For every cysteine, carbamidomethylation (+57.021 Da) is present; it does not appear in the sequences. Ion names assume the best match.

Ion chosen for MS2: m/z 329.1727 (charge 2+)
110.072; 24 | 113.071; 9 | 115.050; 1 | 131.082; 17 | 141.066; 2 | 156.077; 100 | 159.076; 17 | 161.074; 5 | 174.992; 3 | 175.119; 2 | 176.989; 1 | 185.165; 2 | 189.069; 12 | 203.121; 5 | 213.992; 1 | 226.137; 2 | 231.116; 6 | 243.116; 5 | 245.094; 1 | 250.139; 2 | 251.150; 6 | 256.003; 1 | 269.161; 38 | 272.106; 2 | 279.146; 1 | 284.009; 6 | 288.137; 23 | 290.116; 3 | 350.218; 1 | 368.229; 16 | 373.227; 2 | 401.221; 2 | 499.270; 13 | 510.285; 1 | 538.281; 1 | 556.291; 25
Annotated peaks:
m/z 156.08: y1
m/z 269.16: y2
m/z 368.23: y3
m/z 499.27: y4
m/z 250.14: y4++
m/z 556.29: y5
m/z 159.08: b2
m/z 290.12: b3
m/z 251.15: y2-H2O
m/z 350.22: y3-H2O
m/z 141.07: b2-H2O
m/z 272.11: b3-H2O
m/z 131.08: a2
m/z 161.07: GM-CO internal
m/z 189.07: GM internal
m/z 203.12: MV-CO internal
m/z 231.12: MV internal
m/z 288.14: GMV internal
m/z 401.22: GMVI internal
m/z 110.07: immonium H
Best match: TGMVIH (high, 98%)
Chemical formula: C28H48N8O8S
Calculated mass: 656.3316 Da
Mass error: -1.1 ppm
Backbone bonds with an ion: 5 of 5
Order taken from the database: none

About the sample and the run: Taxonomy: Homo sapiens. The method of fragmentation was HCD.